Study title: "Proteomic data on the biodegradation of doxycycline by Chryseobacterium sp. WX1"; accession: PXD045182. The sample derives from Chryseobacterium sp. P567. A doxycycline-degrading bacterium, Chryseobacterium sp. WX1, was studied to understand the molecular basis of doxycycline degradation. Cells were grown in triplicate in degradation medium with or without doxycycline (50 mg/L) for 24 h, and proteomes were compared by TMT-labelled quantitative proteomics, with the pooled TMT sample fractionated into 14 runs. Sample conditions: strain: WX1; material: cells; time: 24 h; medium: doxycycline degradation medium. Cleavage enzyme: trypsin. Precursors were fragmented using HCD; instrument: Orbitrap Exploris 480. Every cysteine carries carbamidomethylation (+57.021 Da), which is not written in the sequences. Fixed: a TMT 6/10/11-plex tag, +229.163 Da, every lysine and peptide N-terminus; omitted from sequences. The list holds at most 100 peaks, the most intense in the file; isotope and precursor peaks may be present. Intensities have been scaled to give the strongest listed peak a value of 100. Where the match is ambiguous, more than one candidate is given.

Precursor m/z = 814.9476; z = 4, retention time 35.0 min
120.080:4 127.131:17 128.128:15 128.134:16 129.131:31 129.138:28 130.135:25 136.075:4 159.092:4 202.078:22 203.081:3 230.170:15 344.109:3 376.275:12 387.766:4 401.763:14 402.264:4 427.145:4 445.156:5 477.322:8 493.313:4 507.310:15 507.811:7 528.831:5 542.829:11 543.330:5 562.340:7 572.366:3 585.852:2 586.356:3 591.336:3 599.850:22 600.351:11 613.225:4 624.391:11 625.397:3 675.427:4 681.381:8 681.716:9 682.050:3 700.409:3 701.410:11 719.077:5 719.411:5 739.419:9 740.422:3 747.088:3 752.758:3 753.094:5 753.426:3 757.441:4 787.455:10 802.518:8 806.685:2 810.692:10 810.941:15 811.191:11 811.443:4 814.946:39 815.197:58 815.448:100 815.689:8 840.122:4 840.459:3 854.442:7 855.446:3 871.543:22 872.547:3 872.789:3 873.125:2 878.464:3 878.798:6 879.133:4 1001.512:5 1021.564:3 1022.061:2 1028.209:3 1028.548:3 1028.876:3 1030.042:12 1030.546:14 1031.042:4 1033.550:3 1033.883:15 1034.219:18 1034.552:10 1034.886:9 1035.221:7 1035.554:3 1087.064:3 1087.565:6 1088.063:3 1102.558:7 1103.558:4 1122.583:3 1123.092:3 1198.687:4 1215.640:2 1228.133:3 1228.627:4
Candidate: KTNPNANPMKEEITFDDFTK (0.99)
Formula: C134[13C]16H238N30[15N]4O43S
Share of listed intensity explained: 75%
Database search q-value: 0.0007
From protein: Methionine--tRNA ligase (metG, A0AAD0YSA4)
Neutral mass: 3255.761 Da
Explained peaks: precursor(4+) M+2 at 815.448; precursor(4+) M+1 at 815.197; precursor(4+) at 814.946; reporter at 129.131; reporter at 129.138; reporter at 130.135; b7(2+) at 599.850; reporter at 127.131; reporter at 128.134; reporter at 128.128; b5(2+) at 507.310; whole tag at 230.170; precursor-NH3(4+) M+1 at 810.941; y13(2+) M+1 at 1030.546; b3(2+) at 401.763; y1 at 376.275; y13(2+) at 1030.042; b6(2+) at 542.829; b7(2+) M+1 at 600.351; y3 at 624.391; precursor-NH3(4+) M+2 at 811.191; precursor-NH3(4+) at 810.692; y4 at 739.419; b12(3+) M+1 at 681.716; y2 at 477.322; b12(3+) at 681.381; b3 at 802.518; y7 at 1102.558; y5 at 854.442; b5(2+) M+1 at 507.811; b17(3+) M+1 at 878.798; y14(2+) M+1 at 1087.565; b6(2+) M+1 at 543.330; y6 at 1001.512; b13(3+) M+1 at 719.411; b14(3+) M+1 at 753.094; b13(3+) at 719.077; b3(2+) M+1 at 402.264; y17(2+) M+1 at 1228.627; y13(2+) M+2 at 1031.042; immonium F at 120.080; b7 at 1198.687; b16(3+) at 840.122; precursor-NH3(4+) M+3 at 811.443; b17(3+) M+2 at 879.133; y7 M+1 at 1103.558; y4 M+1 at 740.422; internal PMK at 586.356; y15(2+) at 1122.583; b14(3+) at 752.758; b7-NH3(2+) at 591.336; b17(3+) at 878.464; y17(2+) at 1228.133; y15(2+) M+1 at 1123.092; b12(3+) M+2 at 682.050; y5 M+1 at 855.446; b16(3+) M+1 at 840.459; y14(2+) M+2 at 1088.063; y3 M+1 at 625.397; y14(2+) at 1087.064; b14(3+) M+2 at 753.426; b12(2+) at 1021.564; y8 at 1215.640; b12(2+) M+1 at 1022.061